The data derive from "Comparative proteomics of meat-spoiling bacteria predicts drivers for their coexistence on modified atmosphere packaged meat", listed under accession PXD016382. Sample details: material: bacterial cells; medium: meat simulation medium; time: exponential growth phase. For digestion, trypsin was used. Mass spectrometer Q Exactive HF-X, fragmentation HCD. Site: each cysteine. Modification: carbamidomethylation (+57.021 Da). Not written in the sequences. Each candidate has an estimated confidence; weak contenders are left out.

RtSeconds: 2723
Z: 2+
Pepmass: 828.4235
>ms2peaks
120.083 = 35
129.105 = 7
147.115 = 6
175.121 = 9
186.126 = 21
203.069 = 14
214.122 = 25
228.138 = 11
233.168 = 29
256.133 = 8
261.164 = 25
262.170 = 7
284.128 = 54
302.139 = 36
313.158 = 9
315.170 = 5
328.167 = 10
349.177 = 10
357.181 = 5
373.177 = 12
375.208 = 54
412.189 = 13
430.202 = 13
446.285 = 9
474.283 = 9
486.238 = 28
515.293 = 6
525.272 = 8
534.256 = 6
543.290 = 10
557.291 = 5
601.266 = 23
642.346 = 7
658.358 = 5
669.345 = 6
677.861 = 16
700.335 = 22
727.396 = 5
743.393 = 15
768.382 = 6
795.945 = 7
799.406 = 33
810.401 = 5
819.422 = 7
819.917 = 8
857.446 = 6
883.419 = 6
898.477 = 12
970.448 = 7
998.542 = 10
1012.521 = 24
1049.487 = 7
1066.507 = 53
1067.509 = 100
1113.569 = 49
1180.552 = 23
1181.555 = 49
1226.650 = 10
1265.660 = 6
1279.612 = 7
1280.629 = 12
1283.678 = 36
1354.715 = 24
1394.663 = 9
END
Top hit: DSVAGLTNVVVDHSDK
Confidence: good
Molecular formula: C69H114N20O27 | Calculated monoisotopic mass: 1654.8162 Da | Precursor error: +9.8 ppm | Protein match: Phosphopantetheine adenylyltransferase (coaD, A0A291C119) | Protein's organism: Brochothrix thermosphacta | Observed mass: 1654.832 Da | Order taken from the database: D1-S2, S14-D15
Peak annotations:
| m/z | ion |
|---|---|
| 129.11 | y1-H2O |
| 147.12 | y1 |
| 186.13 | int(NV-CO) |
| 203.07 | b2 |
| 214.12 | int(NV) |
| 228.14 | int(VAG) |
| 284.13 | b3-H2O |
| 302.14 | b3 |
| 315.17 | int(TNV) |
| 349.18 | y3 |
| 373.18 | b4 |
| 412.19 | b5-H2O |
| 430.20 | b5 |
| 486.24 | y4 |
| 515.29 | a6 |
| 525.27 | b6-H2O |
| 543.29 | b6 |
| 557.29 | y10++ |
| 601.27 | y5 |
| 642.35 | y12++ |
| 669.35 | y13-NH3++ |
| 677.86 | y13++ |
| 700.34 | y6 |
| 727.40 | y14++ |
| 799.41 | y7 |
| 819.42 | p-H2O++ |
| 819.92 | p-NH3++ |
| 857.45 | b9 |
| 898.48 | y8 |
| 1012.52 | y9 |
| 1113.57 | y10 |
| 1226.65 | y11 |
| 1265.66 | y12-H2O |
| 1283.68 | y12 |
| 1354.72 | y13 |